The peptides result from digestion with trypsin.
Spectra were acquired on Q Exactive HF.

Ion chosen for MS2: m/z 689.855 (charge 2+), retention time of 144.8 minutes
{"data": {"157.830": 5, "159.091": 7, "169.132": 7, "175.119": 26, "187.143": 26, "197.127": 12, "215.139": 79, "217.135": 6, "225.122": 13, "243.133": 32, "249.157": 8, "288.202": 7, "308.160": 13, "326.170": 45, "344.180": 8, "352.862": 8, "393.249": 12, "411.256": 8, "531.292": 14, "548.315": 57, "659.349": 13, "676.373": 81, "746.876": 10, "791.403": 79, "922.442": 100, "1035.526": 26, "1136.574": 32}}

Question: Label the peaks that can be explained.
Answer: 175.119 y1 | 215.139 a2 | 225.122 b2-H2O | 243.133 b2 | 288.202 y2 | 326.170 b3-H2O | 344.180 b3 | 531.292 y4-NH3 | 548.315 y4 | 659.349 y5-NH3 | 676.373 y5 | 791.403 y6 | 922.442 y7 | 1035.526 y8 | 1136.574 y9

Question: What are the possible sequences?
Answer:
1) ELTLMDQPYIR 0.99

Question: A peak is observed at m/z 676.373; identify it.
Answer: m/z 676.373 is labelled y5, which refers to the last 5 residues (QPYIR), charge 1+.

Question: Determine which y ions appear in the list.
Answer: y1, y2, y4, y5, y6, y7, y8 and y9.

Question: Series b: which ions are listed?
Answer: b2 and b3.